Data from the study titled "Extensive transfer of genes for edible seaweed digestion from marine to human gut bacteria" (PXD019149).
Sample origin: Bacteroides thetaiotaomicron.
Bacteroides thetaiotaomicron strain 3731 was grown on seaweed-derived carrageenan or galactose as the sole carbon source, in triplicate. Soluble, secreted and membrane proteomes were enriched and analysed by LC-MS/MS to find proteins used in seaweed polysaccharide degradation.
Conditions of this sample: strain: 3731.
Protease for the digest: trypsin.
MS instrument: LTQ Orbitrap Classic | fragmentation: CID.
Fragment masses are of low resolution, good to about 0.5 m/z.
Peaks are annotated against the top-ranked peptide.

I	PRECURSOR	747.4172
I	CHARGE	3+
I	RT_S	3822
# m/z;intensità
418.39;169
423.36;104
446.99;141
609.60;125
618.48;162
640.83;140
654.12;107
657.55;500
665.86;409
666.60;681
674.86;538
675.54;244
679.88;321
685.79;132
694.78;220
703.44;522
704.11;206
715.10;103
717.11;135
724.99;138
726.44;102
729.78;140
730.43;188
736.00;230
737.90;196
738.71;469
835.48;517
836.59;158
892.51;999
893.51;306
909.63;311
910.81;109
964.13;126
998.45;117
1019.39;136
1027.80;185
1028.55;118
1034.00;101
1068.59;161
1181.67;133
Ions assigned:
835.48 y7
418.39 y7++
892.51 y8 +G
666.60 y13++
909.63 b8
618.48 b12++
674.86 b13++ +L
703.44 b14++ +G
998.45 b19++
1034.00 b20++ +A
657.55 y13-H2O++
609.60 b12-H2O++ or y12-NH3++
836.59 y7 isotope
893.51 y8 isotope
910.81 b8 isotope
Best hit: KLLDQVVIPAGTLGPNQSYAR [very likely, 90%]
PTMs: none | Calculated mass: 2239.2325 Da | Taxon: Bacteroides thetaiotaomicron | Observed mass: 2239.230 Da